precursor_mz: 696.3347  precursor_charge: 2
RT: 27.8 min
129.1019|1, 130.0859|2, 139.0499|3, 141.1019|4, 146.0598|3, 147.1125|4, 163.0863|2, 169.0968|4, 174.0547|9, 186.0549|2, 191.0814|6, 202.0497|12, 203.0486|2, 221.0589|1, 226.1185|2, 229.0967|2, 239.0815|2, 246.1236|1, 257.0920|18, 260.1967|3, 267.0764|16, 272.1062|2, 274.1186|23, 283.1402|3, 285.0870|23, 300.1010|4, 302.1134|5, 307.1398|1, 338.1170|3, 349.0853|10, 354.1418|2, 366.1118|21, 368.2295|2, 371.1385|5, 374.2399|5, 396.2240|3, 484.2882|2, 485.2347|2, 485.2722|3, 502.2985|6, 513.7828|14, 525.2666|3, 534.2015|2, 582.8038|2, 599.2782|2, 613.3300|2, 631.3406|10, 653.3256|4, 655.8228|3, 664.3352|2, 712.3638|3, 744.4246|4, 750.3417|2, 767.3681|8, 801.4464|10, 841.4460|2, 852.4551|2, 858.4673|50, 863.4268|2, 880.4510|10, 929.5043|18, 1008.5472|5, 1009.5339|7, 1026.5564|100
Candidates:
  W(diox)M(ox)PAGGIEQNIK: fairly high
Modifications: dioxidation on W1 and oxidation on M2
Precursor mass error: -0.2 ppm
Protein: Dipeptidyl-peptidase (Fjoh_0416, A5FMW8)
Taxon: Flavobacterium johnsoniae
Measured neutral mass: 1390.655 Da
Order taken from the database: W1-M2
Ion assignments: 129.1019: y1-H2O, 130.0859: y1-NH3, 141.1019: internal PA-CO, 147.1125: y1, 169.0968: internal PA, 191.0814: a1, 226.1185: internal PAG, 260.1967: y2, 283.1402: internal PAGG, 302.1134: b2-CH4SO, 338.1170: a2, 366.1118: b2, 374.2399: y3, 396.2240: internal PAGGI, 484.2882: y4-H2O, 485.2347: internal IEQN, 485.2722: y4-NH3, 502.2985: y4, 513.7828: y10^2, 525.2666: internal PAGGIE, 534.2015: b4, 613.3300: y5-H2O, 631.3406: y5, 664.3352: p-CH4SO^2, 744.4246: y6, 801.4464: y7, 841.4460: y8-NH3, 858.4673: y8, 929.5043: y9, 1008.5472: y10-H2O, 1009.5339: y10-NH3, 1026.5564: y10

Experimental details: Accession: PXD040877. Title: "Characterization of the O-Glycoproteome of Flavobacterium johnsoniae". The sample under study is from Flavobacterium johnsoniae UW101. Conditions of this sample: strain: UW101; extract: SDS-PAGE gel bands, trypsin digest. Enzymatic digestion was performed using trypsin. Data acquired on Orbitrap Fusion Lumos.